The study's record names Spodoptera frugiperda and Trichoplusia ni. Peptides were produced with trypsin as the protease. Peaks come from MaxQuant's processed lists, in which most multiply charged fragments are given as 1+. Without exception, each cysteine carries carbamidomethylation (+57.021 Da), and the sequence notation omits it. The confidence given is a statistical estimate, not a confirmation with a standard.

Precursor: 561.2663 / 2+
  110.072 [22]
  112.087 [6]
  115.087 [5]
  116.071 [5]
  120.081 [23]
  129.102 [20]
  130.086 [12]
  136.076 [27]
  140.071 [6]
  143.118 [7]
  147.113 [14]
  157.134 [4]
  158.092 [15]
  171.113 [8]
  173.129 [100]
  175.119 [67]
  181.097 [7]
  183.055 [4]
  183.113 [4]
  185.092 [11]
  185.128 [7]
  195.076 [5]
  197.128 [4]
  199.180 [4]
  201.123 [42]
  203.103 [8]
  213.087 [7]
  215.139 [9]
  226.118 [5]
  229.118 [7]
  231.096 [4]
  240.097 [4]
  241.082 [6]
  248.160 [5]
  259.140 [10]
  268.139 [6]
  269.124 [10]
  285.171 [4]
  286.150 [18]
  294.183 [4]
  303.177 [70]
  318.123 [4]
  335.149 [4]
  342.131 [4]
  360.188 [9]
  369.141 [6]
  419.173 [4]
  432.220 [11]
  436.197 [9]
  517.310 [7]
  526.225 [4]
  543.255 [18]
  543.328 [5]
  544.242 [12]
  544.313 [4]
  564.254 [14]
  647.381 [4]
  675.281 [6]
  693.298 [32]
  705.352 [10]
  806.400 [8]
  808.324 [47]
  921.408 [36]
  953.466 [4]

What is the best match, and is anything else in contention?
SLLDEQTCR
Match probability: 99%

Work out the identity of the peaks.
| m/z | ion |
|---|---|
| 112.09 | R-NH3 immonium |
| 158.09 | y1-NH3 |
| 173.13 | a2 |
| 175.12 | y1 |
| 183.11 | b2-H2O |
| 201.12 | b2 |
| 229.12 | int LD |
| 318.12 | y2-NH3 |
| 335.15 | y2 |
| 419.17 | y3-NH3 |
| 436.20 | y3 |
| 564.25 | y4 |
| 675.28 | y5-H2O |
| 693.30 | y5 |
| 808.32 | y6 |
| 921.41 | y7 |

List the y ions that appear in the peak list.
y1, y2, y3, y4, y5, y6 and y7.

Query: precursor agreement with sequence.
The m/z should be 561.2664 in theory, so the error is -0.2 ppm.

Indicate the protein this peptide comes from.
Unconventional myosin-XVIIIa isoform X1 (LOC118274585, A0A9R0EVQ0, Spodoptera frugiperda), residues 1606 to 1614 (shared; other genes: 2).

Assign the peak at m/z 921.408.
That peak, m/z 921.408, is y7: the last 7 residues (LDEQTCR), charge 1+.